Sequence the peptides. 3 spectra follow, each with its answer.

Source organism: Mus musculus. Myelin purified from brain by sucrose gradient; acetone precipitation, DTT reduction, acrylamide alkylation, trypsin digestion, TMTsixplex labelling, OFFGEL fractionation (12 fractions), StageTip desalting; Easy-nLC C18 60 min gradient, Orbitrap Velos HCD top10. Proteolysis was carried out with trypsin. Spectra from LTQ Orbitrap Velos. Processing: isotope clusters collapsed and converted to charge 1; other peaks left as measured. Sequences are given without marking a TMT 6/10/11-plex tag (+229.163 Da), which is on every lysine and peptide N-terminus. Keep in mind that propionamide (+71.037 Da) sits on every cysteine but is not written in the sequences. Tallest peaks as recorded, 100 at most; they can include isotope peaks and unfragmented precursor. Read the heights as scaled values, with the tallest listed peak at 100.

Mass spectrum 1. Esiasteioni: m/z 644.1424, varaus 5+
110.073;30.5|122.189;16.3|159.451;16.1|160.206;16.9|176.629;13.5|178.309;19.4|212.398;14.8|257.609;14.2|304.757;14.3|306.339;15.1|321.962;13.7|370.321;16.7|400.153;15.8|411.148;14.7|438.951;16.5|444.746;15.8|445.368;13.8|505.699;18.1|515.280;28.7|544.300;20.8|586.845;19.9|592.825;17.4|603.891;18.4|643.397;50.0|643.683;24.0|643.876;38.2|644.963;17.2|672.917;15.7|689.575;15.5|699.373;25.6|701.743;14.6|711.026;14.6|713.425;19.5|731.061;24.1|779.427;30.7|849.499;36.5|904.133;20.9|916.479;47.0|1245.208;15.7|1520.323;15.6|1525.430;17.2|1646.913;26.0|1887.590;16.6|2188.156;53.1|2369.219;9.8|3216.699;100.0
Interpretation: VATYDHIGPNVCMGDHKPVFLAFR, 0.90
PTMs: only the fixed ones
Mass error: -0.7 ppm
Protein match: Inositol polyphosphate-5-phosphatase A (Inpp5a, Q7TNC9)
Protein's organism: Mus musculus
Identified fragments:
110.073,imm H
515.280,b7^2
603.891,y8^2
779.427,b5
849.499,y7
916.479,b6
1646.913,y12
2188.156,y17
3216.699,precursor

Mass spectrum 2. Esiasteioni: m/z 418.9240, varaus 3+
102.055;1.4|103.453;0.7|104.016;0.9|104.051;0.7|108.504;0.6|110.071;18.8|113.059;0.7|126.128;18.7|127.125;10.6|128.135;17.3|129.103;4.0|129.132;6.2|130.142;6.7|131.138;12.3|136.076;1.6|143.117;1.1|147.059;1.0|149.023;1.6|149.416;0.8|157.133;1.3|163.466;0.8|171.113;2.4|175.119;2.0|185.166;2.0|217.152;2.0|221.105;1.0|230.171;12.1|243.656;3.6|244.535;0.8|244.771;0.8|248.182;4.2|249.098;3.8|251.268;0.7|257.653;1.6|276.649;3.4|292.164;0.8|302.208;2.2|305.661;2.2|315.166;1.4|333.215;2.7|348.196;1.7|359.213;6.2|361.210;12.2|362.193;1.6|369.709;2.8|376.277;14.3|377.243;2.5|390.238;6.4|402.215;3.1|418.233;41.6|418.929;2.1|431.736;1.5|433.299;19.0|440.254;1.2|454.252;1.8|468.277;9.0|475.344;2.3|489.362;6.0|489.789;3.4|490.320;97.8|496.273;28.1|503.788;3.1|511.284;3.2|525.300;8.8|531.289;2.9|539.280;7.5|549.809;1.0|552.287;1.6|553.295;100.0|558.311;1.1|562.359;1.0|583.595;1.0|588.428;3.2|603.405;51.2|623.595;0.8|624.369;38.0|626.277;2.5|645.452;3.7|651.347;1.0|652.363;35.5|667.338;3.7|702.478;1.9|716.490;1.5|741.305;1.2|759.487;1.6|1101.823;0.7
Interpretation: EHGVLGGK, 0.99
PTMs: only the fixed ones
Mass error: +0.3 ppm
Protein match: Putative hydrolase DDAH2 (Ddah2, Q99LD8)
Protein's organism: Mus musculus
Identified fragments:
102.055,imm E
110.071,imm H
126.128,tag reporter
127.125,tag reporter
128.135,tag reporter
129.132,tag reporter
130.142,tag reporter
131.138,tag reporter
143.117,internal LG-CO
171.113,internal LG
217.152,y2^2
230.171,whole tag
302.208,y4^2
359.213,b1
376.277,y1
433.299,y2
440.254,b7^2
468.277,a2
490.320,y3
496.273,b2
525.300,a3
553.295,b3
603.405,y4
624.369,a4
652.363,b4
702.478,y5
759.487,y6

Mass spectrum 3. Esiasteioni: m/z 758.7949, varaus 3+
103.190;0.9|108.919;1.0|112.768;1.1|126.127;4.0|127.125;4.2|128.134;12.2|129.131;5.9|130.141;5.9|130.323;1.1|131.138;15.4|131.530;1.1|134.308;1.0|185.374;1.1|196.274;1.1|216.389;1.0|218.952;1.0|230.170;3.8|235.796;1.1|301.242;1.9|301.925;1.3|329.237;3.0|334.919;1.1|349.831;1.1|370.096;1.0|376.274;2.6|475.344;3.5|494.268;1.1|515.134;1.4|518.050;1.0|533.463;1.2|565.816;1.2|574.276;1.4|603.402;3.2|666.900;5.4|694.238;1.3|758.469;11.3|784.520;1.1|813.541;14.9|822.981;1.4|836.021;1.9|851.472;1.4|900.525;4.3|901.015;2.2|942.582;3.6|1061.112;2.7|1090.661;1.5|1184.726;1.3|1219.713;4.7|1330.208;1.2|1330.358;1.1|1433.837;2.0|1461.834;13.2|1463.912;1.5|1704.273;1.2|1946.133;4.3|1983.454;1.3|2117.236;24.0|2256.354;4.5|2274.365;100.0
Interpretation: VFQKEEIEPLQVK, 0.99
PTMs: only the fixed ones
Mass error: +1.1 ppm
Protein match: Dystonin (Dst, Q91ZU6)
Protein's organism: Mus musculus
Identified fragments:
126.127,tag reporter
127.125,tag reporter
128.134,tag reporter
129.131,tag reporter
130.141,tag reporter
131.138,tag reporter
230.170,whole tag
301.242,a1
329.237,b1
376.274,y1
475.344,y2
603.402,y3
666.900,b7^2
813.541,y5
900.525,b11^2
942.582,y6
1090.661,b5
1184.726,y8
1219.713,b6
1433.837,a8
1461.834,b8
1946.133,y12
2274.365,precursor